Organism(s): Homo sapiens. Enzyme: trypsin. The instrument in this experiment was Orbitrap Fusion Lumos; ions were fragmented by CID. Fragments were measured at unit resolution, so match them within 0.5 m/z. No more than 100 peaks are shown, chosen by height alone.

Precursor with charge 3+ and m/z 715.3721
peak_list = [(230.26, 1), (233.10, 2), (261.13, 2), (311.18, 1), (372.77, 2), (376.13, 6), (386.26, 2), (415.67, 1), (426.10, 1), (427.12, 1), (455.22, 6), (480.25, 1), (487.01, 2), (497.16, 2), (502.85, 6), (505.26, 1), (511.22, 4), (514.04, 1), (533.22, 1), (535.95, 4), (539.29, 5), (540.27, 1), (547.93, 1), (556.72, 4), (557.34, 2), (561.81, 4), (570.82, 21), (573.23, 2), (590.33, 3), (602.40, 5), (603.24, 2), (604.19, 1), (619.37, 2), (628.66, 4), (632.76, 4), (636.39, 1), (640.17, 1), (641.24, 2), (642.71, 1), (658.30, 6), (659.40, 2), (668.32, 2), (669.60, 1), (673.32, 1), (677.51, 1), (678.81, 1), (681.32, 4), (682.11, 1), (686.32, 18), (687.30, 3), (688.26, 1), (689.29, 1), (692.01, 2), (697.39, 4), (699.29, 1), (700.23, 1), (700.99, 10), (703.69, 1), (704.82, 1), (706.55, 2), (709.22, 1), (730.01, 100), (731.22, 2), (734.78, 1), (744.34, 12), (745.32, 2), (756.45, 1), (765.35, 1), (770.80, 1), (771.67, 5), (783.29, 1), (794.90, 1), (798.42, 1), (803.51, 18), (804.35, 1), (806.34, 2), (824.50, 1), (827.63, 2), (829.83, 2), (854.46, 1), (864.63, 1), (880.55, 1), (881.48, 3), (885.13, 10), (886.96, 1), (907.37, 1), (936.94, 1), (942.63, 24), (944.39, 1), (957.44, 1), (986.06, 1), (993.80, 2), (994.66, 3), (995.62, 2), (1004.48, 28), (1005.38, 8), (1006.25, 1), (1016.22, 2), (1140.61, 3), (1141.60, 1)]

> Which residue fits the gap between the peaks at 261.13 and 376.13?
Observed difference: 115.00. Matching residue: aspartate (D). Residue mass: 115.03.

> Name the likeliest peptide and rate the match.
* LFDYFPK[TMT6plex]PYPNSEAAR (prob. 99%)

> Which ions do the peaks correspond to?
233.10 a2, 261.13 b2, 372.77 y7^2, 376.13 b3, 502.85 y9^2, 511.22 a4, 539.29 b4, 540.27 b4+i, 570.82 b7^2, 658.30 a5, 668.32 b5-18, 681.32 y10^2, 686.32 b5, 687.30 b5+i, 700.99 b9^2, 730.01 y11^2, 744.34 y7, 745.32 y7+i, 803.51 y12^2, 885.13 y13^2, 942.63 y14^2, 1004.48 y9, 1005.38 y9+i, 1140.61 b7, 1141.60 b7+i